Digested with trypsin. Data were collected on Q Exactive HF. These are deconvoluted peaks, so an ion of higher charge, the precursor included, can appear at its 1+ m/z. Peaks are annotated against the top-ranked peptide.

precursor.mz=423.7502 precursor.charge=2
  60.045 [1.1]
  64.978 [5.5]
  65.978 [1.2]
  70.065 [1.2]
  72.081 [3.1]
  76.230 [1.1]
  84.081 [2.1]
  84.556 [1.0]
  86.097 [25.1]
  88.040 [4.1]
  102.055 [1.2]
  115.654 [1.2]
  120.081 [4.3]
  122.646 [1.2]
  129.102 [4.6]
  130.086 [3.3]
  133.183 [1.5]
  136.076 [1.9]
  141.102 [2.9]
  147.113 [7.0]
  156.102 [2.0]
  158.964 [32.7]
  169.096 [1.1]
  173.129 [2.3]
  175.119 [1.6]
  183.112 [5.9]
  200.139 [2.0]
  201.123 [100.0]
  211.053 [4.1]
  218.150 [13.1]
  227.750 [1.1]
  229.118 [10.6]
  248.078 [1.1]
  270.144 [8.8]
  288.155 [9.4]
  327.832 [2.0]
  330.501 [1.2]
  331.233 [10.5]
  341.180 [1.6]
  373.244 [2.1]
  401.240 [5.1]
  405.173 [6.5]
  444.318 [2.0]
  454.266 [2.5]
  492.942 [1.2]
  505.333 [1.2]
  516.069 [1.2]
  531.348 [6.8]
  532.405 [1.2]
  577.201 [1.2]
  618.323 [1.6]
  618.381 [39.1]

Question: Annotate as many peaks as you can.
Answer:
201.123,a2+
618.381,y6+
86.097,imm(L/I)
218.150,y2+
229.118,b2+
331.233,y3+
288.155,a3+
147.113,y1+
531.348,y5+
401.240,LSSI internal
129.102,y1-H2O+
88.040,a1+
130.086,y1-NH3+
84.081,imm(K-NH3)
444.318,y4+
200.139,y2-H2O+
60.045,imm(S)

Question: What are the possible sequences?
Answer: DLSSILAK (very strong)